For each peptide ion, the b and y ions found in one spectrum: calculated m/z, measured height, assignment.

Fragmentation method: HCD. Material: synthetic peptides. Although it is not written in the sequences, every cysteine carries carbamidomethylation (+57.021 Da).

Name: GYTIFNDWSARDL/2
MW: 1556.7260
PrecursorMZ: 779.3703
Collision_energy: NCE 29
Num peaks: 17
221.092 230 b2
247.129 20 y2
322.140 559 b3
403.230 90 y3
435.224 70 b4
474.267 110 y4
561.299 280 y5
582.292 10 b5
618.804 10 y10^2+
669.328 10 y11^2+
747.378 340 y6
862.405 220 y7
976.448 519 y8
1123.517 999 y9
1236.601 200 y10
1311.612 10 b11
1337.648 110 y11

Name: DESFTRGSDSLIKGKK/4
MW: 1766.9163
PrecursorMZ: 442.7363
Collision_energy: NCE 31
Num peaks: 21
147.113 549 y1
230.666 40 y4^2+
245.077 340 b2
275.208 60 y2
287.208 90 y5^2+
332.109 20 b3
332.229 360 y3
343.750 30 y6^2+
387.266 240 y7^2+
396.907 60 y11^3+
430.589 300 y12^3+
444.779 60 y8^2+
460.324 400 y4
479.612 280 y13^3+
508.623 999 y14^3+
516.806 70 y10^2+
573.408 280 y5
594.857 20 y11^2+
645.380 160 y12^2+
686.492 30 y6
718.915 40 y13^2+

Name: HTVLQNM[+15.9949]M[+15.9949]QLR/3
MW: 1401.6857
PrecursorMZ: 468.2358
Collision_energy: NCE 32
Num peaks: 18
175.119 789 y1
239.114 999 b2
282.152 62 y4^2+
288.203 567 y2
290.166 49 b5^2+
338.182 913 b3
347.188 99 b6^2+
355.670 74 y5^2+
412.691 123 y6^2+
416.262 777 y3
420.705 185 b7^2+
451.266 974 b4
563.297 506 y4
579.325 407 b5
693.368 271 b6
710.332 160 y5
824.375 148 y6
840.403 49 b7

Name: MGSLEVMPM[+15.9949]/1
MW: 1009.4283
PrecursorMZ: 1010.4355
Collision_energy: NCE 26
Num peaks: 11
166.053 30 y1
263.106 999 y2
276.101 20 b3
389.185 30 b4
394.146 519 y3
493.215 50 y4
518.228 170 b5
617.296 589 b6
622.258 20 y5
748.337 649 b7
845.390 30 b8

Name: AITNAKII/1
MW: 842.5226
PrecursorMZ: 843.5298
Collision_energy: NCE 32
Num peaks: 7
185.128 440 b2
286.176 190 b3
373.281 300 y3
400.219 320 b4
471.256 939 b5
599.351 300 b6
712.435 999 b7

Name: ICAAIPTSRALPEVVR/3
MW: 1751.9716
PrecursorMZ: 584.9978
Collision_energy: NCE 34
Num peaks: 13
175.119 80 y1
274.122 110 b2
345.159 60 b3
373.256 50 y3
416.196 60 b4
599.351 40 y5
612.857 490 y11^2+
669.399 140 y12^2+
704.917 370 y13^2+
712.435 10 y6
740.436 999 y14^2+
783.472 20 y7
820.451 460 y15^2+

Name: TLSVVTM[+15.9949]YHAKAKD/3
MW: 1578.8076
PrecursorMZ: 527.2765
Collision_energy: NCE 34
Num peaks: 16
215.139 999 b2
262.140 340 y2
302.171 140 b3
333.177 290 y3
461.272 230 y4
490.237 160 y8^2+
532.309 330 y5
540.761 659 y9^2+
590.295 799 y10^2+
639.829 170 y11^2+
669.368 340 y6
683.345 969 y12^2+
832.431 300 y7
979.467 150 y8
1080.514 450 y9
1179.583 220 y10

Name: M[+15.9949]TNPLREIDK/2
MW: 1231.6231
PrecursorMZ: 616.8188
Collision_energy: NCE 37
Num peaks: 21
147.113 340 y1
249.090 509 b2
262.140 410 y2
363.133 90 b3
365.189 10 b6^2+
375.224 50 y3
429.711 20 b7^2+
435.756 280 y7^2+
486.253 30 b8^2+
492.777 130 y8^2+
504.266 50 y4
543.301 70 y9^2+
660.367 90 y5
729.371 30 b6
773.452 80 y6
858.414 130 b7
870.504 999 y7
971.498 40 b8
984.547 390 y8
1085.595 130 y9
1086.525 100 b9

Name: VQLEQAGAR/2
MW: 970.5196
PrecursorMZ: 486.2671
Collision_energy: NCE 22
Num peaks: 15
175.119 20 y1
228.134 969 b2
246.156 10 y2
303.178 80 y3
341.218 150 b3
372.704 30 y7^2+
374.215 80 y4
436.733 220 y8^2+
470.261 50 b4
502.273 150 y5
598.320 20 b5
631.316 290 y6
669.357 20 b6
744.400 999 y7
872.458 20 y8

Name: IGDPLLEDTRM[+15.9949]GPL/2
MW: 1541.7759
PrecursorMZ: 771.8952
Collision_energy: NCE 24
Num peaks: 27
171.113 30 b2
229.155 200 y2
286.140 100 b3
286.176 60 y3
383.193 90 b4
433.212 70 y4
496.277 280 b5
524.261 40 y9^2+
555.793 20 b10^2+
589.313 90 y5
609.361 340 b6
629.329 999 y11^2+
657.822 50 b12^2+
686.842 130 y12^2+
690.360 190 y6
706.348 220 b13^2+
715.353 70 y13^2+
738.403 130 b7
805.387 290 y7
853.430 70 b8
934.430 500 y8
1047.514 320 y9
1110.579 70 b10
1160.598 80 y10
1257.651 120 y11
1314.636 60 b12
1429.699 40 y13

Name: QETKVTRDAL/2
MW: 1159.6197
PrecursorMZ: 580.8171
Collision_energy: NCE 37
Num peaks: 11
132.102 40 y1
258.108 120 b2
401.743 80 y7^2+
452.267 70 y8^2+
474.267 80 y4
515.270 130 b9^2+
575.315 629 y5
674.383 999 y6
802.478 380 y7
903.526 739 y8
1032.568 110 y9

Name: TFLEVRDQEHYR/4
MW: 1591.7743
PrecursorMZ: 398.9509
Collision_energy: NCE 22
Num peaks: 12
238.124 20 y3^2+
249.123 60 b2
338.182 20 y2
368.184 80 y8^3+
411.199 50 y9^3+
448.893 999 y10^3+
475.241 20 y3
497.916 260 y11^3+
502.239 20 y7^2+
551.773 140 y8^2+
616.294 280 y9^2+
672.836 70 y10^2+

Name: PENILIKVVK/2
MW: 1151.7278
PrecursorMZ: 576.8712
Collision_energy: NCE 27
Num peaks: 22
147.113 400 y1
227.103 799 b2
246.181 240 y2
341.146 529 b3
345.250 150 y3
404.750 10 b7^2+
454.230 430 b4
454.284 110 b8^2+
463.823 190 y8^2+
473.345 250 y4
503.818 100 b9^2+
528.345 190 y9^2+
567.314 340 b5
586.429 380 y5
680.398 240 b6
699.513 819 y6
808.493 80 b7
812.597 260 y7
907.561 240 b8
926.640 999 y8
1006.630 310 b9
1055.682 310 y9

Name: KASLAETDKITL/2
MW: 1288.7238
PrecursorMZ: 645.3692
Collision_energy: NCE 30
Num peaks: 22
132.102 133 y1
200.139 200 b2
233.150 999 y2
287.171 89 b3
346.234 67 y3
400.255 200 b4
471.293 200 b5
472.756 111 b9^2+
474.329 89 y4
529.298 777 b10^2+
579.822 733 b11^2+
600.335 200 b6
690.403 44 y6
701.383 133 b7
816.410 488 b8
819.446 133 y7
890.483 244 y8
944.505 622 b9
1003.567 178 y9
1057.589 533 b10
1090.599 222 y10
1161.636 111 y11